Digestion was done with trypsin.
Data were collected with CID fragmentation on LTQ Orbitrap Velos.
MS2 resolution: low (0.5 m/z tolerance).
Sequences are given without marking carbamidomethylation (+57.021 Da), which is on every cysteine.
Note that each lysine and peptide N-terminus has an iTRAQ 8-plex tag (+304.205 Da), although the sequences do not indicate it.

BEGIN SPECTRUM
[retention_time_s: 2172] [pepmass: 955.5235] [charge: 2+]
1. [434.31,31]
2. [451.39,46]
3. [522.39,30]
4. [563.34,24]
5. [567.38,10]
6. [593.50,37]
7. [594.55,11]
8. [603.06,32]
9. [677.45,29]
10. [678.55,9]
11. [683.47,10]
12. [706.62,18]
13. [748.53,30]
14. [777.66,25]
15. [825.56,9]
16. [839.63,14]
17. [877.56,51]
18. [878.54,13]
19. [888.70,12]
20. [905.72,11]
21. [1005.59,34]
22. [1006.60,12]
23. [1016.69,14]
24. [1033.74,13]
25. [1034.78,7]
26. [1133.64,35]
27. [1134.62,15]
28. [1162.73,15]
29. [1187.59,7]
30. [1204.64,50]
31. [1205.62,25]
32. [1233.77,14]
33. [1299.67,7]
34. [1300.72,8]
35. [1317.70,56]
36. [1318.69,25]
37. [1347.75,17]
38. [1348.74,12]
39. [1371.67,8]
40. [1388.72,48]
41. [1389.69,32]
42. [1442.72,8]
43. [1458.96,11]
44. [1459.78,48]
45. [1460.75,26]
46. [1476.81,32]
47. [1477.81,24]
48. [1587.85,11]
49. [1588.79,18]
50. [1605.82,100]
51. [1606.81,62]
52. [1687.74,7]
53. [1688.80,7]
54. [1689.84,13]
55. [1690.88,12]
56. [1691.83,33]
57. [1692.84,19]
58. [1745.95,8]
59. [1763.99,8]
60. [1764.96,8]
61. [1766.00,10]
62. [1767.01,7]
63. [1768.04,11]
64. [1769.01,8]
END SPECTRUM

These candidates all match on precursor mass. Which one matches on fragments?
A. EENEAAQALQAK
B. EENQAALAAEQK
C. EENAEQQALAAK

Best fit: C
Number of matched b and y ions: 12 for A, 9 for B and 22 for C.

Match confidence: near certain
Ions assigned: b_1 at 434.31, y_1 at 451.39, y_2 at 522.39, b_2 at 563.34, y_3 at 593.50, y_3 13C at 594.55, b_3 at 677.45, b_3 13C at 678.55, y_4 at 706.62, b_4 at 748.53, y_5 at 777.66, b_5 at 877.56, b_5 13C at 878.54, y_6-NH3 at 888.70, y_6 at 905.72, b_6 at 1005.59, b_6 13C at 1006.60, y_7-NH3 at 1016.69, y_7 at 1033.74, y_7 13C at 1034.78, b_7 at 1133.64, b_7 13C at 1134.62, y_8 at 1162.73, b_8-NH3 at 1187.59, b_8 at 1204.64, b_8 13C at 1205.62, y_9 at 1233.77, b_9-H2O at 1299.67, b_9-NH3 at 1300.72, b_9 at 1317.70, b_9 13C at 1318.69, y_10 at 1347.75, y_10 13C at 1348.74, b_10-NH3 at 1371.67, b_10 at 1388.72, b_10 13C at 1389.69, b_11-NH3 at 1442.72, b_11 at 1459.78, b_11 13C at 1460.75, y_11 at 1476.81, y_11 13C at 1477.81